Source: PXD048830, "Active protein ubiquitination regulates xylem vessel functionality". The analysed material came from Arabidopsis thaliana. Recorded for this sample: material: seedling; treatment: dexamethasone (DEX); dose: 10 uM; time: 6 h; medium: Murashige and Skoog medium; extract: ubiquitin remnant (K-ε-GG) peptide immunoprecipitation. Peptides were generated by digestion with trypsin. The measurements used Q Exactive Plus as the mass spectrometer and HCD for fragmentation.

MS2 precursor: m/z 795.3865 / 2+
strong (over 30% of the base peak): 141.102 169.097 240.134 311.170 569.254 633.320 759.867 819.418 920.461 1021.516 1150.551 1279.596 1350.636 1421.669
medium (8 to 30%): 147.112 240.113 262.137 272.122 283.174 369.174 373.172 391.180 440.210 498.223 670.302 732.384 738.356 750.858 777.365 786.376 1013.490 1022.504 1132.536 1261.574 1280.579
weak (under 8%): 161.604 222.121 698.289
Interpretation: APAAEETTSVK[+114.0429]EDK (confidence 99%)
Chemical formula: C65H108N18O28
Precursor error: +0.3 ppm
Cleavages seen: 13 of 13
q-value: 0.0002
Neutral mass: 1588.758 Da
Order not fixed by the main ion series: none
Fragment matches: 147.112 is y1+ | 262.137 is y2+ | 391.180 is y3+ | 633.320 is y4+ | 732.384 is y5+ | 819.418 is y6+ | 920.461 is y7+ | 1021.516 is y8+ | 1150.551 is y9+ | 1279.596 is y10+ | 1350.636 is y11+ | 1421.669 is y12+ | 759.867 is y13++ | 169.097 is b2+ | 240.134 is b3+ | 311.170 is b4+ | 440.210 is b5+ | 569.254 is b6+ | 670.302 is b7+ | 373.172 is y3-H2O+ | 1132.536 is y9-H2O+ | 1261.574 is y10-H2O+ | 750.858 is y13-H2O++ | 222.121 is b3-H2O+ | 141.102 is a2+ | 283.174 is a4+ | 786.376 is precursor-H2O++ | 272.122 is AAE internal | 369.174 is PAAE internal